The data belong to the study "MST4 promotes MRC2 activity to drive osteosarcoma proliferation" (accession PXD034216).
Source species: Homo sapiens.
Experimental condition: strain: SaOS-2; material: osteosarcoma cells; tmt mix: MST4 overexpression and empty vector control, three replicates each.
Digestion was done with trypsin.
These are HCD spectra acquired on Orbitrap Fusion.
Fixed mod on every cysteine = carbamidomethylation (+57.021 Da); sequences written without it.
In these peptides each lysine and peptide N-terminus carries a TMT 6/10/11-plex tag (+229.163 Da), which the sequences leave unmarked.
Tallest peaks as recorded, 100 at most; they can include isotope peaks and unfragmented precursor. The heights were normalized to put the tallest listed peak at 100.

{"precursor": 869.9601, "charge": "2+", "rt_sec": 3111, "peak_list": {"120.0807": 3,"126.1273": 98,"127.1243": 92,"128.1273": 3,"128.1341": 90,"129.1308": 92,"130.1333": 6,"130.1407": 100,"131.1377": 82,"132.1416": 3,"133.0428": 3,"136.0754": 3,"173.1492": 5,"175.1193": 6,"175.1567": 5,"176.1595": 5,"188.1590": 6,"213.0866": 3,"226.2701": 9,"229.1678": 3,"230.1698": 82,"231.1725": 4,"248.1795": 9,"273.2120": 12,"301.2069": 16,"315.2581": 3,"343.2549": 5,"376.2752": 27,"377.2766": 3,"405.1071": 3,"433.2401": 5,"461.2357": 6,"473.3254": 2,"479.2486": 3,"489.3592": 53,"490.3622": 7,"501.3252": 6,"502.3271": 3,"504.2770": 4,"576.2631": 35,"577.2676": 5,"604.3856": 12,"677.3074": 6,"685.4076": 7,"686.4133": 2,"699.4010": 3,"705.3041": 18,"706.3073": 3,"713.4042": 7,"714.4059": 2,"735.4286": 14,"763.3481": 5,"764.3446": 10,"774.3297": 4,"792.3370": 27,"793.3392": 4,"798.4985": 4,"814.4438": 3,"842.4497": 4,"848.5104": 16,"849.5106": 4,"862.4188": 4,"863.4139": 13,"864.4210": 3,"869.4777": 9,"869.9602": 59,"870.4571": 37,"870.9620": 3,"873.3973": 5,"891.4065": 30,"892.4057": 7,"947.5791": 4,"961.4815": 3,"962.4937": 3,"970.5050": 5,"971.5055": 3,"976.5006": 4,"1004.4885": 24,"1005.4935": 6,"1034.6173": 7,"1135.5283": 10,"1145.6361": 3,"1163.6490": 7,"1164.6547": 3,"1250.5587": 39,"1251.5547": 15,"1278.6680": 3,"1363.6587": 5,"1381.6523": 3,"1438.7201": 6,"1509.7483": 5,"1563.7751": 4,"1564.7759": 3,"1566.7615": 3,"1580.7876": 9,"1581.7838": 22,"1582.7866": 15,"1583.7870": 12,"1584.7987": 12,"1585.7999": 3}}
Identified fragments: reporter 126.13, reporter 127.12, reporter 128.13, reporter 128.13, reporter 129.13, reporter 130.13, reporter 130.14, reporter 131.14, reporter+i 132.14, immonium C(cam) 133.04, cleaved tag 230.17, cleaved tag+i 231.17, a1 273.21, b1 301.21, y1 376.28, y1+i 377.28, internal CDE 405.11, a2 433.24, b2 461.24, y2 489.36, y2+i 490.36, b3 576.26, b3+i 577.27, y3 604.39, a4 677.31, b4 705.30, b4+i 706.31, y4 735.43, a5 764.34, b5-H2O 774.33, b5 792.34, b5+i 793.34, y5 848.51, y5+i 849.51, a6 863.41, a6+i 864.42, p(2+) 869.96, p(2+)+i 870.46, p(2+)+2i 870.96, b6-H2O 873.40, b6 891.41, b6+i 892.41, y6 947.58, a7 976.50, b7 1004.49, b7+i 1005.49, y7 1034.62, b8 1135.53, y8-H2O 1145.64, y8 1163.65, y8+i 1164.65, b9 1250.56, b9+i 1251.55, y9 1278.67, y10 1438.72
Likeliest peptide: ACDESVLMDLK
Reliability: confident
Not ruled out: nothing close
Modified residues: only the fixed ones
Elemental formula: C68[13C]8H129N15[15N]2O24S2
Theoretical neutral mass: 1737.9047 Da
Matched intensity: 83%
Source protein: Probable ATP-dependent RNA helicase DDX41 (DDX41, Q9UJV9)
Protein positions: 539-549